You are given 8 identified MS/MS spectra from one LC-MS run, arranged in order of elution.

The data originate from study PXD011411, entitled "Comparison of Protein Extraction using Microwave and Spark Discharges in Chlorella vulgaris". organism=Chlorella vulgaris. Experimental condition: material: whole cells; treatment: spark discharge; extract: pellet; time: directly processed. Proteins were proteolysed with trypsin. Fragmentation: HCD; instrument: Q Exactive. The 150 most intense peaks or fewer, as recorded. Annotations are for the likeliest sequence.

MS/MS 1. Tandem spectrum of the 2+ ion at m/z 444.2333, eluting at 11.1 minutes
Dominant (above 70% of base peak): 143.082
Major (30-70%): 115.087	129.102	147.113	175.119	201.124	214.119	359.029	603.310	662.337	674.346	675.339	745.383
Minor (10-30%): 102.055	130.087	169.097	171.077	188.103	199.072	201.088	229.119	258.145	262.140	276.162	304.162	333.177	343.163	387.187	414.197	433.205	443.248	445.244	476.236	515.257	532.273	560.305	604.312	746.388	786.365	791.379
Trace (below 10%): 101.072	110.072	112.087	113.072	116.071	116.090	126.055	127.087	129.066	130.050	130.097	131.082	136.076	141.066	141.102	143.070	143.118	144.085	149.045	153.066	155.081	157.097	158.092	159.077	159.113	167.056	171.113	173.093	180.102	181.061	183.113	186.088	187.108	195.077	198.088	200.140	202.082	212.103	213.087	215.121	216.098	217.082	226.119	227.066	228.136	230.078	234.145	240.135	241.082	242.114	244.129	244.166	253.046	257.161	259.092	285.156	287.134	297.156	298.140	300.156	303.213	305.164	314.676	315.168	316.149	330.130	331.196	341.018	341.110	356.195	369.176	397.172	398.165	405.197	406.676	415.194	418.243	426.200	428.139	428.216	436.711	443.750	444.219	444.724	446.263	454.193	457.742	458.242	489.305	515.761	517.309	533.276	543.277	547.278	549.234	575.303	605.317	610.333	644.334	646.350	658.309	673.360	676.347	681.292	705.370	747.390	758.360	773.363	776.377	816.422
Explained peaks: 175.119 y1 +R, 304.162 y2 +E, 433.205 y3 +E, 532.273 y4 +V, 603.310 y5 +A, 674.346 y6 +A, 745.383 y7 +A, 816.422 y8 +A, 143.082 b2 +AA, 214.119 b3 +A, 285.156 b4 +A, 356.195 b5 +A, 158.092 y1-NH3, 287.134 y2-NH3, 415.194 y3-H2O, 115.087 a2, 257.161 a4, 300.156 internal AVE, 102.055 immonium E, 112.087 immonium R-NH3, 116.090 a2 13C, 144.085 b2 13C, 215.121 b3 13C, 305.164 y2 13C, 533.276 y4 13C, 604.312 y5 13C, 605.317 y5 13C2, 746.388 y7 13C, 747.390 y7 13C2
Best candidate: AAAAAVEER [99%]
Bond coverage: 8 of 8
Precursor neutral mass: 886.452 Da

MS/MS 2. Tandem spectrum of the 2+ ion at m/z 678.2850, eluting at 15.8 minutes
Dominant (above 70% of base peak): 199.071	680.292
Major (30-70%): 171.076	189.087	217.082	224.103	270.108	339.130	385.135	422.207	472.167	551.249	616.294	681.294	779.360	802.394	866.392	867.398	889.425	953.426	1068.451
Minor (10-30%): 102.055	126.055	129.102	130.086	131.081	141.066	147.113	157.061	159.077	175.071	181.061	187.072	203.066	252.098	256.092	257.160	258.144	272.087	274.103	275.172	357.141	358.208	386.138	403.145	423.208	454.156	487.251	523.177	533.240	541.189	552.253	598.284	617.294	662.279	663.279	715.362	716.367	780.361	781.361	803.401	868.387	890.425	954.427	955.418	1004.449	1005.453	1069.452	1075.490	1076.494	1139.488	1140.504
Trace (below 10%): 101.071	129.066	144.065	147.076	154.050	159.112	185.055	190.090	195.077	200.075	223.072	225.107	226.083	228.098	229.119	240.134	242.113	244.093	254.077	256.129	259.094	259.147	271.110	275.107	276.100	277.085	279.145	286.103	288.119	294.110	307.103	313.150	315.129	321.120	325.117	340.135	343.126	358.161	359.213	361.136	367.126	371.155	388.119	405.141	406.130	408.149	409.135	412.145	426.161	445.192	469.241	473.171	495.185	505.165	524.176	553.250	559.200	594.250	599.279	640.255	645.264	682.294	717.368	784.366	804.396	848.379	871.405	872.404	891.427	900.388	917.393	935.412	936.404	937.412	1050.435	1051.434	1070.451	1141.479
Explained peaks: 147.113 y1 +K, 275.172 y2 +Q, 422.207 y3 +M(+15.99), 551.249 y4 +E, 680.292 y5 +E, 779.360 y6 +V, 866.392 y7 +S, 953.426 y8 +S, 1068.451 y9 +D, 1139.488 y10 +A, 217.082 b2 +ES, 288.119 b3 +A, 403.145 b4 +D, 129.102 y1-H2O, 130.086 y1-NH3, 257.160 y2-H2O, 258.144 y2-NH3, 358.208 y3-CH4SO, 487.251 y4-CH4SO, 533.240 y4-H2O, 616.294 y5-CH4SO, 662.279 y5-H2O, 715.362 y6-CH4SO, 802.394 y7-CH4SO, 848.379 y7-H2O, 889.425 y8-CH4SO, 935.412 y8-H2O, 1004.449 y9-CH4SO, 1050.435 y9-H2O, 1051.434 y9-NH3, 1075.490 y10-CH4SO, 199.071 b2-H2O, 270.108 b3-H2O, 385.135 b4-H2O, 472.167 b5-H2O, 559.200 b6-H2O, 102.055 a1, 189.087 a2, 131.081 internal SA-CO, 141.066 internal SA-H2O, 147.076 internal SS-CO, 157.061 internal SS-H2O, 159.077 internal SA, 175.071 internal SS, 185.055 internal DS-H2O, 187.072 internal AD, 203.066 internal DS, 229.119 internal VE, 256.092 internal SAD-H2O, 259.094 internal EE, 274.103 internal SAD, 276.100 internal M(+15.99)Q, 277.085 internal EM(+15.99), 358.161 internal VEE, 361.136 internal SADS, 388.119 internal EEM(+15.99)-H2O, 405.141 internal EM(+15.99)Q, 406.130 internal EEM(+15.99), 445.192 internal SVEE, 101.071 immonium Q, 190.090 a2 13C, 200.075 b2-H2O 13C, 259.147 y2-NH3 13C, 271.110 b3-H2O 13C, 275.107 internal SAD 13C, 359.213 y3-CH4SO 13C, 386.138 b4-H2O 13C, 423.208 y3 13C, 473.171 b5-H2O 13C, 552.253 y4 13C, 617.294 y5-CH4SO 13C, 663.279 y5-H2O 13C, 681.294 y5 13C, 682.294 y5 13C2, 716.367 y6-CH4SO 13C, 717.368 y6-CH4SO 13C2, 780.361 y6 13C, 781.361 y6 13C2, 803.401 y7-CH4SO 13C, 867.398 y7 13C, 890.425 y8-CH4SO 13C, 891.427 y8-CH4SO 13C2, 954.427 y8 13C, 1005.453 y9-CH4SO 13C, 1069.452 y9 13C, 1070.451 y9 13C2, 1076.494 y10-CH4SO 13C
Best candidate: ESADSSVEEM(+15.99)QK [99%]
Bond coverage: 10 of 11
Precursor neutral mass: 1354.555 Da

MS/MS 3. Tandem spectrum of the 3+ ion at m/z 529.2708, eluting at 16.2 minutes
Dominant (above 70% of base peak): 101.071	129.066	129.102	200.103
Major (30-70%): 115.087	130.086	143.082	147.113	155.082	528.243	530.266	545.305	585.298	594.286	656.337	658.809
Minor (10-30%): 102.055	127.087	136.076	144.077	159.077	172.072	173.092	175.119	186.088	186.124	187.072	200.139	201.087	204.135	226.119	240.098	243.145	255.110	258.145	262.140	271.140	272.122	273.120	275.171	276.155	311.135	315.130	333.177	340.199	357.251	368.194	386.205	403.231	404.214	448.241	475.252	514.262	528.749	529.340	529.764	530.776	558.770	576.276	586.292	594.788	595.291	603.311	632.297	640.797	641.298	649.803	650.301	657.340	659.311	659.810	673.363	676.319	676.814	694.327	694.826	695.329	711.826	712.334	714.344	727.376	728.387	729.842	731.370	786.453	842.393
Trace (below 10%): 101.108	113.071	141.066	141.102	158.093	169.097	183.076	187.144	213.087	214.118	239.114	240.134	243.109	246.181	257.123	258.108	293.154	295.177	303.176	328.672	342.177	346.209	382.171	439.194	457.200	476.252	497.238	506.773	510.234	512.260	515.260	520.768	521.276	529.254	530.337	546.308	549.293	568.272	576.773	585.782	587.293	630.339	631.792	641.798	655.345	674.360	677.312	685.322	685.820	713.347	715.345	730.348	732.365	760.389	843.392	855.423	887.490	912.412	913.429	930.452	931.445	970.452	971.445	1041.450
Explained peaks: 147.113 y1 +K, 262.140 y2 +D, 333.177 y3 +A, 404.214 y4 +A, 475.252 y5 +A, 603.311 y6 +Q, 731.370 y7 +Q, 200.139 b2 +KA, 386.205 b4 +AD, 514.262 b5 +Q, 585.298 b6 +A, 293.154 b6++, 656.337 b7 +A, 328.672 b7++, 727.376 b8 +A, 129.102 y1-H2O, 130.086 y1-NH3, 714.344 y7-NH3, 649.803 y13-NH3++, 685.322 y14-NH3++, 127.087 b3-H2O++, 368.194 b4-H2O, 497.238 b5-NH3, 568.272 b6-NH3, 101.108 a1, 214.118 internal AAA, 258.108 internal AAD, 271.140 internal QAA, 315.130 internal ADQ, 342.177 internal QAAA, 101.071 immonium Q, 476.252 y5 13C, 650.301 y13-NH3++ 13C, 657.340 b7 13C, 685.820 y14-NH3++ 13C, 715.345 y7-NH3 13C
Best candidate: KAADQAAAQQQAAADK [99%]
Bond coverage: 13 of 15
Precursor neutral mass: 1584.791 Da

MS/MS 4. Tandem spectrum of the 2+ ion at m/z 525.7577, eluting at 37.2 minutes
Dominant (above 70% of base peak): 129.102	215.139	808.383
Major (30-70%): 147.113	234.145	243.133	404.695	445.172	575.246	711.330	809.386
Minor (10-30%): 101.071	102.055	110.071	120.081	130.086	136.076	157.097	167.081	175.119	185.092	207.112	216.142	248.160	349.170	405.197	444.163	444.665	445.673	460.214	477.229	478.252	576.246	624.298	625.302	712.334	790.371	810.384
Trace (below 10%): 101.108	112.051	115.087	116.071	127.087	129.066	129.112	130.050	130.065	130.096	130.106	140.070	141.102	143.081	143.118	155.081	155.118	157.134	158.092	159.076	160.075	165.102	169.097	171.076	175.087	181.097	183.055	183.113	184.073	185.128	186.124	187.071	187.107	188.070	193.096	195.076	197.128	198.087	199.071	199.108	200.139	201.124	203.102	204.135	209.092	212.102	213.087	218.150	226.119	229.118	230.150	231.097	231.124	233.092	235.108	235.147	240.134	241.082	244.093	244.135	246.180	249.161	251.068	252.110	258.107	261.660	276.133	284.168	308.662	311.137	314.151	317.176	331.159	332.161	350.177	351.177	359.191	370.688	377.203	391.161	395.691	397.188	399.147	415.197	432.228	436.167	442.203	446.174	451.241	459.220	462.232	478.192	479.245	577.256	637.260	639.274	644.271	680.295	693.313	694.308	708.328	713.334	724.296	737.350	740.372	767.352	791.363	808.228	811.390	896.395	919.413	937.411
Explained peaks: 147.113 y1 +K, 234.145 y2 +S, 349.170 y3 +D, 477.229 y4 +Q, 624.298 y5 +F, 711.330 y6 +S, 808.383 y7 +P, 404.695 y7++, 243.133 b2 +IE, 129.102 y1-H2O, 130.086 y1-NH3, 331.159 y3-H2O, 459.220 y4-H2O, 693.313 y6-H2O, 790.371 y7-H2O, 791.363 y7-NH3, 395.691 y7-H2O++, 919.413 y8-H2O, 460.214 y8-H2O++, 215.139 a2, 157.097 internal PS-CO, 167.081 internal PS-H2O, 185.092 internal PS, 207.112 internal SF-CO, 235.108 internal SF, 244.093 internal QD, 276.133 internal FQ, 314.151 internal PSF-H2O, 332.161 internal PSF, 391.161 internal FQD, 478.192 internal SFQD, 575.246 internal PSFQD, 101.071 immonium Q, 101.108 immonium K, 102.055 immonium E, 120.081 immonium F, 216.142 a2 13C, 235.147 y2 13C, 244.135 b2 13C, 350.177 y3 13C, 351.177 y3 13C2, 405.197 y7++ 13C, 576.246 internal PSFQD 13C, 625.302 y5 13C, 712.334 y6 13C, 713.334 y6 13C2, 809.386 y7 13C, 810.384 y7 13C2, 811.390 y7 13C3
Best candidate: IEPSFQDSK [99%]
Bond coverage: 7 of 8
Precursor neutral mass: 1049.501 Da

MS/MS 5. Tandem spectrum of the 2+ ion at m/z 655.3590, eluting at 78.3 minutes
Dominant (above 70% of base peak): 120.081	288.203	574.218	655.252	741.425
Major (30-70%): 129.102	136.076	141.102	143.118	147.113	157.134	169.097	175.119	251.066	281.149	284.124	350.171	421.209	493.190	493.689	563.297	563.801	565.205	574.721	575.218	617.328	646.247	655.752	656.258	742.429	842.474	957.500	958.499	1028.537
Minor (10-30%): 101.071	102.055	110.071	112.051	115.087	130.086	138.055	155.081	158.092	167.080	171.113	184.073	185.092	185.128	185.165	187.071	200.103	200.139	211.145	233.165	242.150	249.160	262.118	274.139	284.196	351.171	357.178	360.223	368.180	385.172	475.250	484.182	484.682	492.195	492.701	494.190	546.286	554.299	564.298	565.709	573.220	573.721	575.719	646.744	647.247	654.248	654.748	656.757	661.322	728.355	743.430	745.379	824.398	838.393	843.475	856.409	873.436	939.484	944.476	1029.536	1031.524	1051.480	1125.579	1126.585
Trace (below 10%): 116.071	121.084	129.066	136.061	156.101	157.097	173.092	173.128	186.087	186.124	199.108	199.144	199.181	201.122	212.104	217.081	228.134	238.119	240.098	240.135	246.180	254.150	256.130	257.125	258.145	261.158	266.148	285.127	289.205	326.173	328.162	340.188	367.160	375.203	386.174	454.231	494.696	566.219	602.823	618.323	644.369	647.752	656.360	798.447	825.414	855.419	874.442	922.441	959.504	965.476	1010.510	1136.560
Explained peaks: 175.119 y1 +R, 288.203 y2 +L, 644.369 y5 +LQD, 741.425 y6 +P, 842.474 y7 +T, 957.500 y8 +D, 1028.537 y9 +A, 1125.579 y10 +P, 563.297 y10++, 185.128 b2 +LA, 158.092 y1-NH3, 939.484 y8-H2O, 554.299 y10-H2O++, 157.134 a2, 240.135 internal APA, 284.124 internal PAD, 357.178 internal LQD, 385.172 internal PADT, 454.231 internal PLQD, 101.071 immonium Q, 285.127 internal PAD 13C, 289.205 y2 13C, 386.174 internal PADT 13C, 563.801 y10++ 13C, 564.298 y10++ 13C2, 742.429 y6 13C, 743.430 y6 13C2, 843.475 y7 13C, 958.499 y8 13C, 959.504 y8 13C2, 1029.536 y9 13C, 1126.585 y10 13C
Best candidate: LAPADTPLQDLR [99%]
Bond coverage: 8 of 11
Precursor neutral mass: 1308.703 Da

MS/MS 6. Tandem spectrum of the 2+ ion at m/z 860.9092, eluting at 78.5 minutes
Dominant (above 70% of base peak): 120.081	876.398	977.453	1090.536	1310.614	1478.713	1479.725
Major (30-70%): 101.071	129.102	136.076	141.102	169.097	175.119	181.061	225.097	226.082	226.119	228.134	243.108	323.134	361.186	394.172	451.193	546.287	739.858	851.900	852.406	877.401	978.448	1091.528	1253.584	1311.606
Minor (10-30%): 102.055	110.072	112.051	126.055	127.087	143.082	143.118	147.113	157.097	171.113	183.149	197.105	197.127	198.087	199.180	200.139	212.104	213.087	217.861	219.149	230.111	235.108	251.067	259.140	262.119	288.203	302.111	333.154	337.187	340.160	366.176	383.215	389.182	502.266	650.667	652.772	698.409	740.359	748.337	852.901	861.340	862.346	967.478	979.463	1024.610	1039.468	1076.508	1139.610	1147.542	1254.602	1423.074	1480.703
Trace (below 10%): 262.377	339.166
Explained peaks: 175.119 y1 +R, 288.203 y2 +L, 546.287 y4 +EE, 876.398 y8, 977.453 y9 +T, 1090.536 y10 +L, 1310.614 y12 +GY, 1478.713 y14 +PA, 739.858 y14++, 243.108 b2 +QN, 340.160 b3 +P, 225.097 b2-H2O, 226.082 b2-NH3, 323.134 b3-NH3, 394.172 b4-NH3, 451.193 b5-NH3, 101.071 a1, 851.900 precursor-H2O++, 141.102 internal PA-CO, 169.097 internal PA, 212.104 internal NP, 226.119 internal PAG, 230.111 internal TGA, 389.182 internal PAGY, 502.266 internal PAGYL, 102.055 immonium E, 136.076 immonium Y, 740.359 y14++ 13C, 852.406 precursor-H2O++ 13C, 852.901 precursor-H2O++ 13C2, 877.401 y8 13C, 978.448 y9 13C, 1479.725 y14 13C
Best candidate: QNPAGYLTGASDEELR [99%]
Bond coverage: 9 of 15
Precursor neutral mass: 1719.804 Da

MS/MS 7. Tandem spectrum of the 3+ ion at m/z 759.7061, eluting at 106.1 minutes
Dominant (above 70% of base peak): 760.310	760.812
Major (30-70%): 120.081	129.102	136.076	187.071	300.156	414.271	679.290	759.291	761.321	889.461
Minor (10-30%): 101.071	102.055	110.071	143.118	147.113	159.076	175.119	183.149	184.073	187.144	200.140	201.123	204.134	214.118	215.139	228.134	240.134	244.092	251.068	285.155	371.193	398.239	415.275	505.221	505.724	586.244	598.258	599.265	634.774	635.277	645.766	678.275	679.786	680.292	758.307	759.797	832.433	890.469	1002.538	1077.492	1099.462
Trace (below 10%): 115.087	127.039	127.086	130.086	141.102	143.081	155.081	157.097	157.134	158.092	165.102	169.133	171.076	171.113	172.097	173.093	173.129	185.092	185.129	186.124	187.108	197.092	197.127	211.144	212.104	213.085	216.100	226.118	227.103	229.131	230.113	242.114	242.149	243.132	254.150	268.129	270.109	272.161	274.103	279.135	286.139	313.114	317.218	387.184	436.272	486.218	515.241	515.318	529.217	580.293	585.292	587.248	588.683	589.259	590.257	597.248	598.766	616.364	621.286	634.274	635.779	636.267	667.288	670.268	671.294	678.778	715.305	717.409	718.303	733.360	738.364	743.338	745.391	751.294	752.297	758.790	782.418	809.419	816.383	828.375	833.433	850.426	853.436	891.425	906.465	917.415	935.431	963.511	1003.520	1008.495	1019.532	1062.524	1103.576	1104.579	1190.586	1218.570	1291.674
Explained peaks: 147.113 y1 +K, 204.134 y2 +G, 317.218 y3 +L, 414.271 y4 +P, 515.318 y5 +T, 616.364 y6 +T, 717.409 y7 +T, 832.433 y8 +D, 889.461 y9 +G, 1002.538 y10 +L, 1103.576 y11 +T, 187.071 b2 +DA, 300.156 b3 +I, 371.193 b4 +A, 486.218 b5 +D, 585.292 b6 +V, 828.375 b8 +NE, 129.102 y1-H2O, 130.086 y1-NH3, 186.124 y2-H2O, 187.108 y2-NH3, 159.076 a2, 272.161 a3, 274.103 internal GDT, 286.139 internal ADV, 387.184 internal TLGD, 102.055 immonium E, 415.275 y4 13C, 833.433 y8 13C, 890.469 y9 13C, 1104.579 y11 13C
Best candidate: DAIADVNESTSATLGDTTTPLGK [99%]
Bond coverage: 17 of 22
Precursor neutral mass: 2276.096 Da

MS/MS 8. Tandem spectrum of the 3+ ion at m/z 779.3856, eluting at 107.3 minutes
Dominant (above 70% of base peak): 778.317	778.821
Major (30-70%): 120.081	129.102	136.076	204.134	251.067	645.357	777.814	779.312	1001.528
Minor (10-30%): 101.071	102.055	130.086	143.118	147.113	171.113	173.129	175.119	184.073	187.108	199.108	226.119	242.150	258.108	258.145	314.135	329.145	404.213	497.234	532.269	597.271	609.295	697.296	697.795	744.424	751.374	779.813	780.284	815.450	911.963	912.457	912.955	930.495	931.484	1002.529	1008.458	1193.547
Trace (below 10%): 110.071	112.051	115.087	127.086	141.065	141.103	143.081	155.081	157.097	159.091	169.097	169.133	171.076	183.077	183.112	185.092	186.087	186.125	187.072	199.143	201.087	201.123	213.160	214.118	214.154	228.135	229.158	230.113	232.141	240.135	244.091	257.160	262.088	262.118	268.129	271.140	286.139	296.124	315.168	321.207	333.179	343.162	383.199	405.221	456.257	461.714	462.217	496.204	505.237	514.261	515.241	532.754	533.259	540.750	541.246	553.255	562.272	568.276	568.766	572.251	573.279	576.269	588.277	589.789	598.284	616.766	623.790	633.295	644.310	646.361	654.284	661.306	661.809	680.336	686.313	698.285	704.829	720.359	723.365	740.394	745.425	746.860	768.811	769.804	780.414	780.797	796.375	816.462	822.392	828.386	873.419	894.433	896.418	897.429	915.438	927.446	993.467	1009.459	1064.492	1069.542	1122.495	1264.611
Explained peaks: 147.113 y1 +K, 204.134 y2 +G, 333.179 y3 +E, 404.213 y4 +A, 532.269 y5 +Q, 645.357 y6 +L, 744.424 y7 +V, 815.450 y8 +A, 930.495 y9 +D, 1001.528 y10 +A, 911.963 y18++, 680.336 y20+++ +TD, 201.087 b2 +(+42.01)-AS, 896.418 b8, 993.467 b9 +P, 497.234 b9++, 1122.495 b10 +E, 1193.547 b11 +A, 597.271 b11++, 129.102 y1-H2O, 130.086 y1-NH3, 186.125 y2-H2O, 187.108 y2-NH3, 315.168 y3-H2O, 514.261 y5-H2O, 515.241 y5-NH3, 183.077 b2-H2O, 496.204 b5-H2O, 588.277 b11-H2O++, 623.790 b12-H2O++, 894.433 b18-NH3++, 214.118 internal AAA, 258.108 internal AAD, 268.129 internal SPT-H2O, 286.139 internal SPT, 296.124 internal PTD-H2O, 314.135 internal PTD, 329.145 internal QAE, 343.162 internal EAAA, 609.295 internal PREPE, 101.071 immonium Q, 102.055 immonium E, 646.361 y6 13C, 745.425 y7 13C, 897.429 b8 13C, 912.457 y18++ 13C, 912.955 y18++ 13C2, 1002.529 y10 13C
Best candidate: (+42.01)-ASPTDPREPEAAAADAVLQAEGK [99%]
Bond coverage: 17 of 22
Precursor neutral mass: 2335.135 Da